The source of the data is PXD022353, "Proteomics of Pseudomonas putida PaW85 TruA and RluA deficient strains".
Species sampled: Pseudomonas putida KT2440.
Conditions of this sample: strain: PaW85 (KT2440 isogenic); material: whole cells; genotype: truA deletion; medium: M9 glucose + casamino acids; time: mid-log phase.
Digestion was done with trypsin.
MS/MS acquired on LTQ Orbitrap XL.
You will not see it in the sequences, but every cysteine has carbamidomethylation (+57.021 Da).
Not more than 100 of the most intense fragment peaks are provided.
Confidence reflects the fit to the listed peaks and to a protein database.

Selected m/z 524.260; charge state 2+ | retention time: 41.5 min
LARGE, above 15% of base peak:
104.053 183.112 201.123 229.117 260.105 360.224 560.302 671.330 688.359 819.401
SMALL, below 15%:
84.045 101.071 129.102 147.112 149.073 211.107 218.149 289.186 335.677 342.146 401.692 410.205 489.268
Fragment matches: 147.112 -> y1 +K; 218.149 -> y2 +A; 289.186 -> y3 +A; 360.224 -> y4 +A; 489.268 -> y5 +E; 560.302 -> y6 +A; 688.359 -> y7 +Q; 819.401 -> y8 +M; 410.205 -> y8++; 229.117 -> b2 +EV; 129.102 -> y1-H2O; 671.330 -> y7-NH3; 335.677 -> y7-H2O++; 401.692 -> y8-NH3++; 211.107 -> b2-H2O; 342.146 -> b3-H2O; 201.123 -> a2; 260.105 -> int MQ; 84.045 -> Imm-E-H2O; 101.071 -> Imm-Q; 104.053 -> Imm-M
Likeliest peptide: EVMQAEAAAK, probability 0.60; alternatively DIMQAEAAAK, probability 0.40
The fragments do not clearly separate these candidates.